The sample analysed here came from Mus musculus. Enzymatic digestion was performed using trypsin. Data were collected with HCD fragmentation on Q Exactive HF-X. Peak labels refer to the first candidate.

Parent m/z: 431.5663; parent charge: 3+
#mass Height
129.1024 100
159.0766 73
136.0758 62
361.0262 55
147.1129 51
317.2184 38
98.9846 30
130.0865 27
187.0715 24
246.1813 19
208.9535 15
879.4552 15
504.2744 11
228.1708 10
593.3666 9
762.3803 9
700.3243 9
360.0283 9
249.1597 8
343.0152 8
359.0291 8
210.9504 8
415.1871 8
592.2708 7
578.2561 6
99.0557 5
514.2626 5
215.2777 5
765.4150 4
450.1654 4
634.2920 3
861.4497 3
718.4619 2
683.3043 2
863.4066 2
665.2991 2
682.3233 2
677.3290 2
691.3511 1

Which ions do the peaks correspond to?
y1-H2O 129.1024
y1-NH3 130.0865
imm. Y 136.0758
y1 147.1129
a2 159.0766
b2 187.0715
y2-H2O 228.1708
y2 246.1813
y3 317.2184
int NGDY 450.1654
y9(2+) 504.2744
y5 593.3666
b7-NH3 683.3043
b7 700.3243
y7 765.4150
y8-H2O 861.4497
y8 879.4552

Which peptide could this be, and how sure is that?
DAVKNGDYIAVK, very high, 99%

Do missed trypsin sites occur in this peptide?
1: after K4.